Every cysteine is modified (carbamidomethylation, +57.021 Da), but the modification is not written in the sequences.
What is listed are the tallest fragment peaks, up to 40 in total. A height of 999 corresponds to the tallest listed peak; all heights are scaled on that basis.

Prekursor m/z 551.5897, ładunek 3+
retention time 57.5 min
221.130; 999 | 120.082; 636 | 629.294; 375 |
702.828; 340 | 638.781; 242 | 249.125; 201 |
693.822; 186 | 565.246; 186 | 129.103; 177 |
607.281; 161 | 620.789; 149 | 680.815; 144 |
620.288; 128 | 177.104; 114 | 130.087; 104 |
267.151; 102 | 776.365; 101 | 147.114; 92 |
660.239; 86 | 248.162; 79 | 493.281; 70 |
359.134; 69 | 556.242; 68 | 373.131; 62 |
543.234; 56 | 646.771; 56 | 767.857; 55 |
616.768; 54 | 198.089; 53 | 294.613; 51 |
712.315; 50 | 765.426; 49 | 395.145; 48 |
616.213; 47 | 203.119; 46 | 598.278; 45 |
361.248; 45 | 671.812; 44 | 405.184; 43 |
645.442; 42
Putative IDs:
#1 TFFPEEVSSMVLTK with a calcium ion in place of two protons (+37.947 Da) (unlocalised) (90%)
Precursor neutral mass: 1651.747 Da
Peak assignments:
221.130; 999 "a2" | 120.082; 636 "immonium F" | 629.294; 375 "y11²⁺" |
702.828; 340 "y12²⁺" | 638.781; 242 "none" | 249.125; 201 "b2" |
693.822; 186 "y12-H2O²⁺" | 565.246; 186 "none" | 129.103; 177 "y1-H2O" |
607.281; 161 "none" | 620.789; 149 "y11-H2O²⁺ M+1" | 680.815; 144 "none" |
620.288; 128 "y11-H2O²⁺" | 177.104; 114 "none" | 130.087; 104 "y1-NH3" |
267.151; 102 "none" | 776.365; 101 "y13²⁺" | 147.114; 92 "y1" |
660.239; 86 "none" | 248.162; 79 "y2" | 493.281; 70 "none" |
359.134; 69 "none" | 556.242; 68 "none" | 373.131; 62 "none" |
543.234; 56 "none" | 646.771; 56 "none" | 767.857; 55 "y13-NH3²⁺" |
616.768; 54 "none" | 198.089; 53 "none" | 294.613; 51 "none" |
712.315; 50 "none" | 765.426; 49 "y7" | 395.145; 48 "none" |
616.213; 47 "none" | 203.119; 46 "none" | 598.278; 45 "none" |
361.248; 45 "y3" | 671.812; 44 "none" | 405.184; 43 "internal VSSM" |
645.442; 42 "none"

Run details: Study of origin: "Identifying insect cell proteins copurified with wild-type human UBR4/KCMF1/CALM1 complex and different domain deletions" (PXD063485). Organism(s): Trichoplusia ni. Conditions of this sample: strain: High Five cells; material: purified recombinant human UBR4/KCMF1/CALM1 complex with copurified insect proteins; extract: HisTrap affinity and size-exclusion purification. Proteins were cut into peptides with trypsin. MS/MS on Orbitrap Exploris 480, fragmentation by HCD.